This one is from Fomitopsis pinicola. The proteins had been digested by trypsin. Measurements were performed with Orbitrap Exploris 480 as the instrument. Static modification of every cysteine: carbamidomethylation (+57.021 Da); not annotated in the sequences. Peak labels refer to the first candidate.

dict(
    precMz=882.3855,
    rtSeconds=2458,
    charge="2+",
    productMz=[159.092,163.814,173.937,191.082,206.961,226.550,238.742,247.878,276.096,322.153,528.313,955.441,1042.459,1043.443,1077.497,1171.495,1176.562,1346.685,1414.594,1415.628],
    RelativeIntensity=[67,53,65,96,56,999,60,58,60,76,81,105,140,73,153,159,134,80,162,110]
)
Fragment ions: y9 (955.441) | y10 +S (1042.459) | y11 +E (1171.495) | y14 +GSV (1414.594) | a2 (322.153) | immonium W (159.092)
Possible peptides: {"YWGSVESGNYSGTNSR": "probable"}
Mods: none
Formula: C75H106N22O28
Calculated mass: 1762.7547 Da
Precursor mass error: +1.0 ppm
Matched intensity: 25%
Bond coverage: 4 of 15
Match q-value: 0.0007
Protein: NAD-binding protein (FOMPIDRAFT_78996, S8DTM9)
Precursor neutral mass: 1762.756 Da
Stretches of unproven order: Y1-W2, G3-V5, G8-R16